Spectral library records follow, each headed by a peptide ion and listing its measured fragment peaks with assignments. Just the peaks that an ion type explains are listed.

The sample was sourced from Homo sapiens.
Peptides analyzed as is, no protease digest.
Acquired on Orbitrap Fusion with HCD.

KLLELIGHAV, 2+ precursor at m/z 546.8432
84.081(1.000) [immonium K-17]
110.072(0.758) [immonium H]
86.097(0.516) [immonium L/I]
851.505(0.255) [y8]
452.788(0.200) [b8(2+)]
488.307(0.195) [b9(2+)]
767.508(0.179) [b7]
195.089(0.165) [internal GH]
383.207(0.165) [y4]
243.136(0.156) [internal LE]
964.590(0.149) [y9]
167.094(0.128) [internal GH-28]
326.185(0.124) [y3]
356.221(0.114) [internal LLE]
215.141(0.114) [internal LE-28]
738.420(0.109) [y7]
609.378(0.095) [y6]
209.105(0.090) [internal HA]
266.127(0.090) [internal GHA]
199.182(0.085) [internal LL-28]
227.177(0.085) [internal LL]
496.292(0.076) [y5]
101.108(0.075) [a1]
538.337(0.074) [parent-17(2+)]
224.177(0.071) [b2-18]
308.174(0.069) [y3-18]
242.188(0.067) [b2]
537.842(0.066) [parent-18(2+)]
189.125(0.064) [y2]
710.487(0.063) [b6]
904.568(0.060) [b8]
118.087(0.058) [y1]
597.403(0.054) [b5]
355.273(0.046) [b3]
84.045(0.046) [immonium E-18]
720.410(0.043) [y7-18]
833.495(0.042) [y8-18]
225.161(0.041) [b2-17]
102.055(0.041) [immonium E]
Estimated confidence: almost certain

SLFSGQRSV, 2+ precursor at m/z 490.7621
780.399(1.000) [y7]
173.129(0.916) [a2]
633.332(0.758) [y6]
120.081(0.563) [immonium F]
201.124(0.365) [b2]
546.300(0.319) [y5]
390.704(0.283) [y7(2+)]
86.096(0.268) [immonium L/I]
348.192(0.113) [b3]
481.757(0.094) [parent-18(2+)]
207.113(0.061) [internal FS-28]
235.108(0.059) [internal FS]
762.388(0.057) [y7-18]
101.071(0.051) [immonium Q]
361.220(0.039) [y3]
435.224(0.037) [b4]
205.118(0.036) [y2]
432.223(0.029) [b8(2+)]
615.319(0.028) [y6-18]
381.699(0.027) [y7-18(2+)]
344.193(0.026) [y3-17]
776.404(0.026) [b7]
84.044(0.025) [immonium Q-17]
429.221(0.023) [internal SGQR]
186.087(0.022) [internal GQ]
112.087(0.022) [immonium R-17]
273.120(0.015) [internal SGQ]
118.086(0.015) [y1]
417.216(0.013) [b4-18]
Estimated confidence: almost certain

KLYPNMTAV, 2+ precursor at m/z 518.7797
86.096(1.000) [immonium L/I]
136.076(0.078) [immonium Y]
84.081(0.073) [immonium K-17]
919.471(0.058) [b8]
118.086(0.057) [y1]
451.234(0.048) [b8-18(2+)]
848.433(0.043) [b7]
405.250(0.042) [b3]
189.123(0.037) [y2]
632.308(0.036) [y6]
747.386(0.034) [b6]
616.346(0.026) [b5]
Estimated confidence: highly likely

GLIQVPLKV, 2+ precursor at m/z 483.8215
86.096(1.000) [immonium L/I]
456.319(0.380) [y4]
143.118(0.300) [a2]
84.081(0.298) [immonium K-17]
683.446(0.230) [y6]
246.181(0.212) [y2]
796.530(0.175) [y7]
555.387(0.172) [y5]
398.769(0.167) [y7(2+)]
171.113(0.133) [b2]
339.239(0.131) [internal PLK]
242.150(0.124) [internal IQ]
511.325(0.119) [b5]
284.197(0.114) [b3]
183.149(0.100) [internal PL-28]
666.420(0.076) [y6-17]
211.144(0.072) [internal PL]
721.460(0.061) [b7]
200.140(0.046) [internal QV-28]
118.086(0.046) [y1]
412.256(0.045) [b4]
242.187(0.042) [internal LK]
438.309(0.035) [y4-18]
425.282(0.035) [b8(2+)]
228.135(0.033) [internal QV]
84.044(0.033) [immonium Q-17]
229.155(0.031) [y2-17]
359.266(0.027) [y3]
101.071(0.026) [immonium Q]
494.298(0.022) [b5-17]
Estimated confidence: almost certain

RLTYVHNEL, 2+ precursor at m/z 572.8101
110.072(1.000) [immonium H]
633.377(0.699) [b5]
605.382(0.590) [a5]
507.266(0.327) [b8(2+)]
86.097(0.312) [immonium L/I]
442.743(0.308) [b7(2+)]
385.722(0.275) [b6(2+)]
534.308(0.262) [b4]
770.437(0.258) [b6]
506.312(0.166) [a4]
884.473(0.130) [b7]
564.302(0.128) [parent-17(2+)]
243.135(0.111) [y2-18]
742.441(0.107) [a6]
84.045(0.104) [immonium E-18]
136.076(0.097) [immonium Y]
132.103(0.091) [y1]
512.250(0.087) [y4]
102.055(0.066) [immonium E]
112.087(0.061) [immonium R-17]
87.056(0.051) [immonium N]
495.224(0.050) [y4-17]
616.350(0.045) [b5-17]
Estimated confidence: almost certain